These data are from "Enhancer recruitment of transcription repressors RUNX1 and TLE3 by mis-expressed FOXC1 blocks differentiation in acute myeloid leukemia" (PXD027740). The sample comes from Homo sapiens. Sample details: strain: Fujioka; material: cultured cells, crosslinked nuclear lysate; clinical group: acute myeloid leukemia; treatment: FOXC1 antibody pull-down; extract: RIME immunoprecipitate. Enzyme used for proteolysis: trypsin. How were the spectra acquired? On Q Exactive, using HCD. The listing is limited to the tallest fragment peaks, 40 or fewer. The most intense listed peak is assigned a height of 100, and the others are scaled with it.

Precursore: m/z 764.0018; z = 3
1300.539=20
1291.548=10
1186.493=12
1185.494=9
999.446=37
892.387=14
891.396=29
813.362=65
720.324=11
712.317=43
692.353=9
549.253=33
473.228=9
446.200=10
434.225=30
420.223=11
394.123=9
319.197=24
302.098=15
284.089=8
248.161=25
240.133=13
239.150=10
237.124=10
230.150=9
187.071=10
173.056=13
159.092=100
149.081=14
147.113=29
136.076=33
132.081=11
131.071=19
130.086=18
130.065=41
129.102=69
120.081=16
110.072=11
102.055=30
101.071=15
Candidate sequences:
#1 KQYANDNGVDGEWTYDDATK 99%
Modifications: none; Molecular formula: C98H140N26O38; Precursor error: +0.6 ppm; Protein match: Immunoglobulin G-binding protein G (spg, P06654); Taxon: Streptococcus sp.; Observed mass: 2288.984 Da; Residues whose order the peaks leave open: K1-Y3, A4-D6, N7-G8, G11-E12
Marked peaks: 147.11 = y1, 248.16 = y2, 319.20 = y3, 434.23 = y4, 549.25 = y5, 712.32 = y6, 813.36 = y7, 999.45 = y8, 1185.49 = y10, 1300.54 = y11, 420.22 = b3, 720.32 = b6, 891.40 = b8, 446.20 = b8(2+), 1291.55 = b12, 129.10 = y1-H2O, 130.09 = y1-NH3, 230.15 = y2-H2O, 239.15 = b2-H2O, 240.13 = b2-NH3, 173.06 = int DG, 187.07 = int GE, 284.09 = int DGE-H2O, 302.10 = int DGE, 394.12 = int YDD, 101.07 = immonium Q, 102.06 = immonium E, 136.08 = immonium Y, 159.09 = immonium W, 1186.49 = y10 iso1